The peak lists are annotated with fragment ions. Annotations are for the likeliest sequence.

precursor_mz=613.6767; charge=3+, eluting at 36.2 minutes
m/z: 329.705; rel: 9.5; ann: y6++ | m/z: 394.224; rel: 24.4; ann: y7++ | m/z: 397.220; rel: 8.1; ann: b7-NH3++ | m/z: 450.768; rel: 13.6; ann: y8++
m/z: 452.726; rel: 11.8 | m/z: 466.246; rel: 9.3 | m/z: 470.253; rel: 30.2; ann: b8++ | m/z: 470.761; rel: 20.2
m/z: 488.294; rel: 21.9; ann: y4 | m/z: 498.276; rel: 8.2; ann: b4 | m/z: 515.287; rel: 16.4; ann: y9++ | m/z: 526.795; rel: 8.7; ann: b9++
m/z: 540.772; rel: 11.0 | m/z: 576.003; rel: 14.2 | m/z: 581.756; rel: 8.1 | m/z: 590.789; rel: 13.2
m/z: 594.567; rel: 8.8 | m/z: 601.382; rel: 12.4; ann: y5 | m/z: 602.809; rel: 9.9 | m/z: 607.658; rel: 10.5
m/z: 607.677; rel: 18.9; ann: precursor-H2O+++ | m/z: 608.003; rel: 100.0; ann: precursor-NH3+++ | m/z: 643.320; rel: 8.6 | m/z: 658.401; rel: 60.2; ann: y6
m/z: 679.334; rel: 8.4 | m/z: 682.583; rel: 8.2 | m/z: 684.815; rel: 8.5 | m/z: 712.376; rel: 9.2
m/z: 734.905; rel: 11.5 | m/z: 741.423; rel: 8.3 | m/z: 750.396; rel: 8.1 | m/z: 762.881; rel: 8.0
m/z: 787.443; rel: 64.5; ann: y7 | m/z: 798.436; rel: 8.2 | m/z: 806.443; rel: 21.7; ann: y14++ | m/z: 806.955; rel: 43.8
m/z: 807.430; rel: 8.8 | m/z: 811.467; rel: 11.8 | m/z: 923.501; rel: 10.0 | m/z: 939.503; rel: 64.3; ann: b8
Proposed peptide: NINRLQAEIEGLKGQR - 0.99
PTMs: none; Chemical formula: C77H135N27O25; Precursor mass error: -2.2 ppm; Bond coverage: 8 of 15; Order taken from the database: N1-I2, N3-R4, L5-A7, K13-R16

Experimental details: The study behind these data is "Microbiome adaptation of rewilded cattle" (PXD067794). Sample: Bos taurus. The sample: material: feces; setting: rewilded free-ranging herd, forest and coastal foraging; extract: microbial cell protein, in-gel tryptic digest. The sample was digested using trypsin. Measured on timsTOF Pro.